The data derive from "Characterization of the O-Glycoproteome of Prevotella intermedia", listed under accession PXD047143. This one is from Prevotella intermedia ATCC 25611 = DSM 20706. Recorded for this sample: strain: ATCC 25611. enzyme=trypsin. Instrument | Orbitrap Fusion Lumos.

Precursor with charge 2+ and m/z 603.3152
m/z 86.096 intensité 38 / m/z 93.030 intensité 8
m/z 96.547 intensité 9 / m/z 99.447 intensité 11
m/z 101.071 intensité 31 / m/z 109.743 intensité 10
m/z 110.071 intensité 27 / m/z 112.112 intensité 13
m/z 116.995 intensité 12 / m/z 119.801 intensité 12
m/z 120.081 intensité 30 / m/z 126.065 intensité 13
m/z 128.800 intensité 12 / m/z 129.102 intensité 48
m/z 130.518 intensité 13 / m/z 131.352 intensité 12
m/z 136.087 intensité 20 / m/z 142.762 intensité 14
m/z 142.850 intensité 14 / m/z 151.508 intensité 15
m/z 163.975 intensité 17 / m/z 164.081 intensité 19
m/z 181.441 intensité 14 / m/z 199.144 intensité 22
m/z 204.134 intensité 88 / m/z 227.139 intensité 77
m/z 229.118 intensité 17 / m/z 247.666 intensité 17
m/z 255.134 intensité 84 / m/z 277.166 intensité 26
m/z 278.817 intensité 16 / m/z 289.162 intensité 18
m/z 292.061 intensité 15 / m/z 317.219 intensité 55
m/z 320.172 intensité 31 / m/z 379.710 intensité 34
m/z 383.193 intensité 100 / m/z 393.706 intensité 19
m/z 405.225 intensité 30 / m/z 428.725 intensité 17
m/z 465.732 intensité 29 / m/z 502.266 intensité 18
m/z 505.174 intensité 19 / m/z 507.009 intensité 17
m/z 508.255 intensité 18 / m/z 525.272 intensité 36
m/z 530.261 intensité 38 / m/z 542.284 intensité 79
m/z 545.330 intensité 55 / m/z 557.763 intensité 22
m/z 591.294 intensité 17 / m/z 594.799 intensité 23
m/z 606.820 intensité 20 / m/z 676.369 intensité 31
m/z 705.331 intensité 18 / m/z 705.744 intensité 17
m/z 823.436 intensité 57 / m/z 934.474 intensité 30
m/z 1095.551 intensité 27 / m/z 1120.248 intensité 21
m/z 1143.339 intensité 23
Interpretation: (+26.02)-LDQFMDLIGK
Probability correct: 0.90
Other possibilities: none found
Calculated monoisotopic mass: 1204.6162 Da; Order not shown by the fragments: L1-D2, D6-L7, G9-K10
What each peak is:
mz,ion
86.096,immonium L/I
101.071,immonium Q
112.112,a1
120.081,immonium F
129.102,y1-H2O
204.134,y2
227.139,a2
229.118,int DL
255.134,b2
317.219,y3
383.193,b3
502.266,a4
530.261,b4
545.330,y5
594.799,prec-NH3²⁺
676.369,y6
823.436,y7
934.474,y8-NH3